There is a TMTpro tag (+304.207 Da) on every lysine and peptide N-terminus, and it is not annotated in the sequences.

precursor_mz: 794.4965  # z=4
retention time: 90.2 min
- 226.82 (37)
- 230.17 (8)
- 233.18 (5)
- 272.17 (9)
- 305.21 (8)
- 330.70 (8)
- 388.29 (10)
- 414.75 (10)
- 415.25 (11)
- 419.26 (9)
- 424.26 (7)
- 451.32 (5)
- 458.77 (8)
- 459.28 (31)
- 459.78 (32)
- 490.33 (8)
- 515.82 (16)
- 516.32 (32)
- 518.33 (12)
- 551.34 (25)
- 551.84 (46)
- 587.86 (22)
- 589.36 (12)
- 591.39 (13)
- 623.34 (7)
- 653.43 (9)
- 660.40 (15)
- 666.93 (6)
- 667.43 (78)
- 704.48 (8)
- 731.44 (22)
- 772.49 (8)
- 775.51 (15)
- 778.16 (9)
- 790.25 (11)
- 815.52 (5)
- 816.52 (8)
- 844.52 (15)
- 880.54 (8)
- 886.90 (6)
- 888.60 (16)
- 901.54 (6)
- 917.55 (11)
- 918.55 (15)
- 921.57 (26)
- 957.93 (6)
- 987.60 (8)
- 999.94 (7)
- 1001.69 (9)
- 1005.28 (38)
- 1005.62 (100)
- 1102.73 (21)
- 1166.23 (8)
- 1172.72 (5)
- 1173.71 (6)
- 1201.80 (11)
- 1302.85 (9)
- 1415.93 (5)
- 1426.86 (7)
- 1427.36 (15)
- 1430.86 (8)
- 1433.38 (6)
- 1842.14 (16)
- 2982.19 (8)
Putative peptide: NVAAALGKPLSELTVTILAKPR
Probability correct: 99%
Not ruled out: none
Formula: C126[13C]21H255N31[15N]6O38; Precursor error: -3.7 ppm; Matched intensity: 40%; Bond coverage: 18 of 21; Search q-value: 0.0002; Observed mass: 3173.957 Da; Residues whose order the peaks leave open: P9-L10, S11-E12, P21-R22
Ion assignments:
- 226.82 (37) unknown
- 230.17 (8) unknown
- 233.18 (5) unknown
- 272.17 (9) y2
- 305.21 (8) tag ion
- 330.70 (8) unknown
- 388.29 (10) unknown
- 414.75 (10) unknown
- 415.25 (11) int LTVT
- 419.26 (9) b1
- 424.26 (7) unknown
- 451.32 (5) unknown
- 458.77 (8) unknown
- 459.28 (31) unknown
- 459.78 (32) unknown
- 490.33 (8) a2
- 515.82 (16) unknown
- 516.32 (32) unknown
- 518.33 (12) b2
- 551.34 (25) unknown
- 551.84 (46) unknown
- 587.86 (22) unknown
- 589.36 (12) b3
- 591.39 (13) unknown
- 623.34 (7) unknown
- 653.43 (9) unknown
- 660.40 (15) b4
- 666.93 (6) unknown
- 667.43 (78) b8++
- 704.48 (8) y3
- 731.44 (22) b5
- 772.49 (8) b10++
- 775.51 (15) y4
- 778.16 (9) unknown
- 790.25 (11) p-NH3++++
- 815.52 (5) y17+++
- 816.52 (8) y12++
- 844.52 (15) b6
- 880.54 (8) b12++
- 886.90 (6) unknown
- 888.60 (16) y5
- 901.54 (6) b7
- 917.55 (11) unknown
- 918.55 (15) unknown
- 921.57 (26) y14++
- 957.93 (6) unknown
- 987.60 (8) b14++
- 999.94 (7) unknown
- 1001.69 (9) y6
- 1005.28 (38) unknown
- 1005.62 (100) unknown
- 1102.73 (21) y7
- 1166.23 (8) y16++
- 1172.72 (5) unknown
- 1173.71 (6) unknown
- 1201.80 (11) y8
- 1302.85 (9) y9
- 1415.93 (5) y10
- 1426.86 (7) unknown
- 1427.36 (15) unknown
- 1430.86 (8) unknown
- 1433.38 (6) unknown
- 1842.14 (16) y14
- 2982.19 (8) unknown

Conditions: Protease used: trypsin. Data were collected on Orbitrap Fusion Lumos.